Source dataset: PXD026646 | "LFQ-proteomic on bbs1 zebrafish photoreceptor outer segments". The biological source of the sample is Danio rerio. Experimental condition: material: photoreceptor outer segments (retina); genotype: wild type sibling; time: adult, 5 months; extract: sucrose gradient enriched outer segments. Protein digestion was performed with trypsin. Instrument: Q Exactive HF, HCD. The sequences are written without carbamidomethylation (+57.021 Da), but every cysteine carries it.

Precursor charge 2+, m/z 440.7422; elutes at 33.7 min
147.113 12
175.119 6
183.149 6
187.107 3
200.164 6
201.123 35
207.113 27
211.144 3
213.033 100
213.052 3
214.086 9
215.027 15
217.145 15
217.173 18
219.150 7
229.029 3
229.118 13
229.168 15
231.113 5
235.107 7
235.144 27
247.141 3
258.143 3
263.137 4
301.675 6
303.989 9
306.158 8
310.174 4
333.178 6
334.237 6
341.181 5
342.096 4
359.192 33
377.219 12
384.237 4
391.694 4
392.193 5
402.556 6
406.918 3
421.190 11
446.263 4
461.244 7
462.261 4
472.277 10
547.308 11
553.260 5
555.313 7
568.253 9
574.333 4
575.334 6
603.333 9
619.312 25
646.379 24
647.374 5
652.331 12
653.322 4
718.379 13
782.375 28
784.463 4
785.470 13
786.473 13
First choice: AYVTIGEK
ID confidence: 90%
Precursor error: -0.4 ppm; Cleavages seen: 5 of 7; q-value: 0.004; Taxon: Danio rerio; Precursor neutral mass: 879.470 Da
Annotation: 147.113 is y1, 207.113 is a2, 235.107 is b2, 258.143 is y2-H2O, 333.178 is y3, 446.263 is y4, 547.308 is y5, 646.379 is y6